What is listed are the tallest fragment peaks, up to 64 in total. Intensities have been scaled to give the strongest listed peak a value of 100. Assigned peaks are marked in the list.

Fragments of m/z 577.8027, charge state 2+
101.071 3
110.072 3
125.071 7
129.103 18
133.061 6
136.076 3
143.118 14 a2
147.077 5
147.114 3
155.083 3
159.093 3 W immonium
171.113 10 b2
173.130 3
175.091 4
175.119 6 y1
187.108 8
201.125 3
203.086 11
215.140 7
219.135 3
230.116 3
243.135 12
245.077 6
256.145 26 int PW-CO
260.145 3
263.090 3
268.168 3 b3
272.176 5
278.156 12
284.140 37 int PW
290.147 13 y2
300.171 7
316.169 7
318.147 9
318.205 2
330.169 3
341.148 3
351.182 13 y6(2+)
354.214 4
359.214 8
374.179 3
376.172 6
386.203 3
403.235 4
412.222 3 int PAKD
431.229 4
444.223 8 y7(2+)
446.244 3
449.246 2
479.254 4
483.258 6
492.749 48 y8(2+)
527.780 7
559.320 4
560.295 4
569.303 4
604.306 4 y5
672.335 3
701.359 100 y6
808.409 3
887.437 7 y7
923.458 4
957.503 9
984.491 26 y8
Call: AVPWPAKDDR
Match confidence: 99%
Modified residues: none
Calculated mass: 1153.5880 Da
Share of listed intensity explained: 56%
Cleavages seen: 6 of 9
Neutral mass: 1153.591 Da
Peptide ends: one end was not made by the enzyme
Order taken from the database: A1-V2, A6-D8

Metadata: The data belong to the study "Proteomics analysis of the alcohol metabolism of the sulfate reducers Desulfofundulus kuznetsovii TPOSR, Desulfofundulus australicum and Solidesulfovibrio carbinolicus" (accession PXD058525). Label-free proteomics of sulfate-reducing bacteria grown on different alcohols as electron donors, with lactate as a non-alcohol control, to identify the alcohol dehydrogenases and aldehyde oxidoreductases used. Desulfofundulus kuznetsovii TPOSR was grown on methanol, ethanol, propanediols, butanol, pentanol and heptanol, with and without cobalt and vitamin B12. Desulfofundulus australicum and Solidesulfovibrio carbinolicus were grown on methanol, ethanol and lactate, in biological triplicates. Digestion: trypsin. Instrument = Orbitrap Exploris 480; fragmentation = HCD.